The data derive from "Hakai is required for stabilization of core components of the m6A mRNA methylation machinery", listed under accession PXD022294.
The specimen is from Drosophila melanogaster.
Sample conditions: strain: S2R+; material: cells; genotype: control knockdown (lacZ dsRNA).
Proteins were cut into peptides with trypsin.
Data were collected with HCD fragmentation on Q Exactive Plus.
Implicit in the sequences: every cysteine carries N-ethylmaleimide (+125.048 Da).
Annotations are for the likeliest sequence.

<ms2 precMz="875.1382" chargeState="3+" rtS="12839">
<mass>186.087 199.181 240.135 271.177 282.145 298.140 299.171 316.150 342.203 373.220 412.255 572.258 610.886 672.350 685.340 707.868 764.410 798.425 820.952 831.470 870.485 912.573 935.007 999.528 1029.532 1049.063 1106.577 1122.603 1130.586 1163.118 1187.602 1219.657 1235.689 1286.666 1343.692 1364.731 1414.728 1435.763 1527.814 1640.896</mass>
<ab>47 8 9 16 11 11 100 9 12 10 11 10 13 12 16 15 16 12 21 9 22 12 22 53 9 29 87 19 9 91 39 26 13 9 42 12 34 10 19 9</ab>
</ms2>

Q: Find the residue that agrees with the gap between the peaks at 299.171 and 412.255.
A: The match is leucine or isoleucine (L/I): gap 113.084, residue mass 113.084.

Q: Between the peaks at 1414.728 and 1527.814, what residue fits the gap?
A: Taking the difference yields 113.086, in agreement with leucine or isoleucine (L/I), residue mass 113.084.

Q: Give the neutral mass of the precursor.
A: Neutral mass: 2622.393 Da; formula: (m/z − 1.00728) × 3.

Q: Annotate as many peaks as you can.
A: y3 373.220; y9 1029.532; y10 1130.586; y11 1187.602; y12 1286.666; y13 1343.692; y13++ 672.350; y14 1414.728; y14++ 707.868; y15 1527.814; y15++ 764.410; y16 1640.896; y16++ 820.952; y17++ 870.485; y18++ 935.007; y19++ 999.528; y20++ 1049.063; y21++ 1106.577; y22++ 1163.118; y23++ 1219.657; b2 186.087; b3 299.171; b4 412.255; b3-NH3 282.145; a3 271.177; internal LLD 342.203

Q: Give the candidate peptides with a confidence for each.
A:
1) NALLDVEEVLLAGVGTGKENVETPR (99%)

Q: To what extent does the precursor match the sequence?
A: Calc. m/z 875.1361, error +2.4 ppm.

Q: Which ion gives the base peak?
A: That's b3 at m/z 299.171, in other words the first 3 residues (NAL), charge 1+.